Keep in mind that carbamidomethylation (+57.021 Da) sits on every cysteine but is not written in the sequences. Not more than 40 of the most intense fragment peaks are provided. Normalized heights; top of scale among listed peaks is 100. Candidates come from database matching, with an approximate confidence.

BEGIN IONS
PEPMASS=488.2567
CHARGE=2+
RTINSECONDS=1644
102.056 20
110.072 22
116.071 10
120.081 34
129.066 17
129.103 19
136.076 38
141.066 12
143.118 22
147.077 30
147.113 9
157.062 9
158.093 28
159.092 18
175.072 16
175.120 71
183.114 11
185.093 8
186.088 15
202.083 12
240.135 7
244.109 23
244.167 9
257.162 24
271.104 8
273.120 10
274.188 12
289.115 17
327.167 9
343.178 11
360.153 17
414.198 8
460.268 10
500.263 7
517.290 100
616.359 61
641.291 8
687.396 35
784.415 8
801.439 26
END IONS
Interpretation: SSNAVGWVR, 99%
Mods: none | Molecular formula: C42H66N14O13 | Calculated monoisotopic mass: 974.4934 Da | Error: +5.6 ppm | Matched intensity: 68% | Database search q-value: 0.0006 | Organism: Equus caballus | Observed mass: 974.499 Da | Stretches of unproven order: none
Peak labels: y1 at 175.120 | y2 at 274.188 | y3 at 460.268 | y4 at 517.290 | y5 at 616.359 | y6 at 687.396 | y7 at 801.439 | b2 at 175.072 | b3 at 289.115 | b4 at 360.153 | y1-NH3 at 158.093 | y2-NH3 at 257.162 | y4-NH3 at 500.263 | y7-NH3 at 784.415 | b2-H2O at 157.062 | b3-H2O at 271.104 | a2 at 147.077 | NA internal at 186.088 | SN internal at 202.083 | GW internal at 244.109 | SNA internal at 273.120 | VGW internal at 343.178 | imm. W at 159.092

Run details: Sampled organism(s): Equus caballus. Sample conditions: material: synovial fluid; extract: native (no depletion). The proteins were cleaved with trypsin. The data come from Q Exactive.